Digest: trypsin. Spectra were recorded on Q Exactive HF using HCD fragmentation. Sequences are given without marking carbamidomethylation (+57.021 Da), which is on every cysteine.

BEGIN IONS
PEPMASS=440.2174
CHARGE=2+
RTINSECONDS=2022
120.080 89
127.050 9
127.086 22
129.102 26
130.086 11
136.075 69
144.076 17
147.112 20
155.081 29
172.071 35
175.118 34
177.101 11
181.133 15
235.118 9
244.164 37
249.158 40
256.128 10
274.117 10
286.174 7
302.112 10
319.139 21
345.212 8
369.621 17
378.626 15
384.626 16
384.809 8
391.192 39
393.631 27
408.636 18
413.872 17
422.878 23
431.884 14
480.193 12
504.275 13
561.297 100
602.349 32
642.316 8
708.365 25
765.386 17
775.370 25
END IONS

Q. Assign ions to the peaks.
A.
y(1) 175.118
y(3) 391.192
y(4) 504.275
y(5) 561.297
y(6) 708.365
y(7) 765.386
b(2) 172.071
b(3) 319.139
b(3)-NH3 302.112
a(2) 144.076
F immonium 120.080

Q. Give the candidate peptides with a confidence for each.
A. NGFGISER [0.99]

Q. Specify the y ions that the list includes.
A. y1, y3, y4, y5, y6 and y7.

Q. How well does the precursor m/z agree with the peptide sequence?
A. Calculated m/z 440.2196 implies an error of -5.0 ppm.

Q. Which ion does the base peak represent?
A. The peak at m/z 561.297 is y(5): the last 5 residues (GISER), charge 1+.

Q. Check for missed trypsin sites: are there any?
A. The peptide contains none.